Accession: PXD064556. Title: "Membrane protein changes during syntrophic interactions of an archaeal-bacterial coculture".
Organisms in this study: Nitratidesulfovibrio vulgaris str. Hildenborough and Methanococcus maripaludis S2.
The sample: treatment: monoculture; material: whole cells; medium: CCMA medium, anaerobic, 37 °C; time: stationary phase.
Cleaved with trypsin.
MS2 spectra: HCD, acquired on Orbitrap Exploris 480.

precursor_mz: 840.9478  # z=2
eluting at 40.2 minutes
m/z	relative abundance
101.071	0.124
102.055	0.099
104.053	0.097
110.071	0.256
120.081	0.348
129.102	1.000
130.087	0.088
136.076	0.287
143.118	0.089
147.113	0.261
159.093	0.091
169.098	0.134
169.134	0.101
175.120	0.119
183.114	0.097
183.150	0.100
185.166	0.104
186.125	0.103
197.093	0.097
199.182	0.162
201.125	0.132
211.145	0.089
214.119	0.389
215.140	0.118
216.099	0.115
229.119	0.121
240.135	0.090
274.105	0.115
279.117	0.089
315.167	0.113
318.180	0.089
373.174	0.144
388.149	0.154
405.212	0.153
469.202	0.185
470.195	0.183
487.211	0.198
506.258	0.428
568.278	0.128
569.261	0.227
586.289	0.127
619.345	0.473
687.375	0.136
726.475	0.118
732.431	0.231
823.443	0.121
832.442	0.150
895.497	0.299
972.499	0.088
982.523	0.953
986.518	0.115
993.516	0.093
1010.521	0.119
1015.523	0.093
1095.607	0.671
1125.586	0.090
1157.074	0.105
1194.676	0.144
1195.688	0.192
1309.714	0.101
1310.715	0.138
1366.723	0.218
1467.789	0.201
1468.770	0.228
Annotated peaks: y1-H2O = 129.102, y1-NH3 = 130.087, Imm-Y = 136.076, y1 = 147.113, internal IS-H2O = 183.114, a2 = 186.125, b2-NH3 = 197.093, internal IS = 201.125, b2 = 214.119, internal IT = 215.140, internal NT = 216.099, internal TGD = 274.105, b3 = 315.167, y3 = 318.180, internal TGDV = 373.174, internal NTGD = 388.149, y4 = 405.212, b5-H2O = 469.202, b5-NH3 = 470.195, b5 = 487.211, y5 = 506.258, b6-H2O = 568.278, b6-NH3 = 569.261, b6 = 586.289, y6 = 619.345, y7 = 732.431, precursor-NH3^2+ = 832.442, y8 = 895.497, y9 = 982.523, y10 = 1095.607, y11 = 1194.676, y11 13C = 1195.688, y12 = 1309.714, y12 13C = 1310.715, y13 = 1366.723, y14 = 1467.789
Peptide candidates:
1. VNTGDVISYIITSGNK	confident, 99%
Monoisotopic mass: 1679.8730 Da
Cleavages seen: 13 of 15
Species: Methanococcus maripaludis
Neutral mass: 1679.881 Da